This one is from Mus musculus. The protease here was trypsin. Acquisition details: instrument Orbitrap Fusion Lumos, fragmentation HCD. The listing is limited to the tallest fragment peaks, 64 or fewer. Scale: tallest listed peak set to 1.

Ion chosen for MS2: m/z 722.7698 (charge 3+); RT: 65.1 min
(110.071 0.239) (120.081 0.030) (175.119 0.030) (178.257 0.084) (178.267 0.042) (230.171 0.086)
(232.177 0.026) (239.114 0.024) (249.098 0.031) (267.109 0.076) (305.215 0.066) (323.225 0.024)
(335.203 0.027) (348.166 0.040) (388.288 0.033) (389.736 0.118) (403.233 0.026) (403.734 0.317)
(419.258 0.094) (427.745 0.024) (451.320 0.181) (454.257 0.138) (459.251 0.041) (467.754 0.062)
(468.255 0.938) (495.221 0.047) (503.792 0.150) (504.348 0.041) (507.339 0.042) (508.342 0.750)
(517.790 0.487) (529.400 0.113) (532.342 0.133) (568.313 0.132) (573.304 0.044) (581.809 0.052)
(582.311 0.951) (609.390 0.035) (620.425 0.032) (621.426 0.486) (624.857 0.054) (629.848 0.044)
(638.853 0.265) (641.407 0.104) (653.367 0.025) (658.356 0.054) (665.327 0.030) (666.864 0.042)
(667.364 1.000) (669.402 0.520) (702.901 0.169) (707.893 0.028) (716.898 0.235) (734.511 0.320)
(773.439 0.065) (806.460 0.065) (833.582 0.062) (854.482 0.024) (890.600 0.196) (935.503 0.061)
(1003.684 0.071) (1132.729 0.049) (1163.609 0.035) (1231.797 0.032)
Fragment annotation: 451.320 -> y1 +K(+304.21) | 508.342 -> y2 +G | 621.426 -> y3 +L | 734.511 -> y4 +L | 833.582 -> y5 +V | 890.600 -> y6 +G | 1003.684 -> y7 +L | 1132.729 -> y8 +E | 1231.797 -> y9 +V | 419.258 -> b1 +(+304.21)-N | 532.342 -> b2 +L | 669.402 -> b3 +H | 335.203 -> b3(2+) | 806.460 -> b4 +H | 403.734 -> b4(2+) | 935.503 -> b5 +E | 468.255 -> b5(2+) | 517.790 -> b6(2+) +V | 1163.609 -> b7 +E | 582.311 -> b7(2+) | 638.853 -> b8(2+) +L | 667.364 -> b9(2+) +G | 716.898 -> b10(2+) +V | 773.439 -> b11(2+) +L | 459.251 -> b5-H2O(2+) | 573.304 -> b7-H2O(2+) | 629.848 -> b8-H2O(2+) | 658.356 -> b9-H2O(2+) | 707.893 -> b10-H2O(2+) | 504.348 -> a2 | 641.407 -> a3 | 239.114 -> int HE-CO | 249.098 -> int HE-H2O | 267.109 -> int HE | 495.221 -> int HEVE | 110.071 -> imm H | 305.215 -> cleaved tag
Rank 1: (+304.21)-NLHHEVELGVLLGK(+304.21)
Posterior probability: 0.99
Precursor error: +2.7 ppm
Intensity explained: 83%
Bonds covered: 13 of 13
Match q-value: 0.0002
Protein match: Oxaloacetate tautomerase FAHD1, mitochondrial (Fahd1, Q8R0F8)
Location: 64-77
Observed mass: 2165.288 Da
Order not shown by the fragments: none